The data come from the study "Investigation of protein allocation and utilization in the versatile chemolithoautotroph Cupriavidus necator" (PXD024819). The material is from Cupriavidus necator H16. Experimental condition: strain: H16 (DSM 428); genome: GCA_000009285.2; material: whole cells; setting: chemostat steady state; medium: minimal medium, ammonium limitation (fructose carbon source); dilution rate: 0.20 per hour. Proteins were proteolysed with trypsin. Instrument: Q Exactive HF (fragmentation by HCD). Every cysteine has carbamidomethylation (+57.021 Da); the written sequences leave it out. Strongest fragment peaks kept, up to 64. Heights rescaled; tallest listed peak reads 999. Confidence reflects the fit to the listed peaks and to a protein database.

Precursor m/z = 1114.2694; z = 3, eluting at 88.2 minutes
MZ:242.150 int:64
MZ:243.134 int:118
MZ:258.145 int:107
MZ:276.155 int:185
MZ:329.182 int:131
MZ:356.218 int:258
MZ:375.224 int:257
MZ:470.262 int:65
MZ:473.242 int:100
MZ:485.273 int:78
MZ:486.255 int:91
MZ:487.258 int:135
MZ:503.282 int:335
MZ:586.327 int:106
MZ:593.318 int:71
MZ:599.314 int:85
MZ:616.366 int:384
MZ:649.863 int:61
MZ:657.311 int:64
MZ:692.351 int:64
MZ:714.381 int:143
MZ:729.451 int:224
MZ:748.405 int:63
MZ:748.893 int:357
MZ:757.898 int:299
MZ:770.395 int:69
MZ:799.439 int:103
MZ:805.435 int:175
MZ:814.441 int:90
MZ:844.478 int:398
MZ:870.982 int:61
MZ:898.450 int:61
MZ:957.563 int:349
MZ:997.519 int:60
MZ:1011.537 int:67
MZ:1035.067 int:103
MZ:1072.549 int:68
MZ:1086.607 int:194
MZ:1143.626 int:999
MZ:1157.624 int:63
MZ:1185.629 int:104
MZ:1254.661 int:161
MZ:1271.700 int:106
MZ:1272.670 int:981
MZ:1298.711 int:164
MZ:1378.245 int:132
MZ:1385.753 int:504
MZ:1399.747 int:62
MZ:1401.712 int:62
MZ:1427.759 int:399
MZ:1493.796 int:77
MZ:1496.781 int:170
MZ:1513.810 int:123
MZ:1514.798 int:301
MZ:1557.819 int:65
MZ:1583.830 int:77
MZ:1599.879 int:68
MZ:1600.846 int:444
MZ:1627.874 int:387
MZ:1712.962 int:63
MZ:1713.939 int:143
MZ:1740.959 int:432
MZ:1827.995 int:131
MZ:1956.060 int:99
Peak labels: 276.155 [y2 +EK] | 375.224 [y3 +V] | 503.282 [y4 +Q] | 616.366 [y5 +L] | 729.451 [y6 +I] | 844.478 [y7 +D] | 957.563 [y8 +I] | 1086.607 [y9 +E] | 1143.626 [y10 +G] | 1272.670 [y11 +E] | 1385.753 [y12 +L] | 1513.810 [y13 +Q] | 1600.846 [y14 +S] | 1713.939 [y15 +L] | 1378.245 [y24^2] | 1557.819 [y27^2 +EMV] | 356.218 [b3 +ILE] | 487.258 [b4 +M] | 586.327 [b5 +V] | 799.439 [b7 +NV] | 1185.629 [b10 +TER] | 593.318 [b10^2] | 1298.711 [b11 +L] | 649.863 [b11^2] | 1427.759 [b12 +E] | 714.381 [b12^2] | 1514.798 [b13 +S] | 757.898 [b13^2] | 1627.874 [b14 +L] | 814.441 [b14^2] | 1740.959 [b15 +L] | 870.982 [b15^2] | 1827.995 [b16 +S] | 1956.060 [b17 +Q] | 1035.067 [b18^2 +L] | 258.145 [y2-H2O] | 485.273 [y4-H2O] | 486.255 [y4-NH3] | 1254.661 [y11-H2O] | 748.405 [y13-H2O^2] | 1583.830 [y14-NH3] | 1496.781 [b13-H2O] | 748.893 [b13-H2O^2] | 805.435 [b14-H2O^2] | 1599.879 [a14] | 1712.962 [a15] | 242.150 [int QL] | 243.134 [int LE] | 329.182 [int LSQ] | 470.262 [int DILQ] | 473.242 [int LEMV]
Proposed peptides:
  ILEMVNVTERLESLLSQLEGEIDILQVEK (prob. 99%)
Modified residues: none
Elemental formula: C146H250N36O50S
Mass error: +0.5 ppm
Matched intensity: 92%
Backbone bonds with an ion: 23 of 28
Order not fixed by the main ion series: N6-V7, T8-R10, E28-K29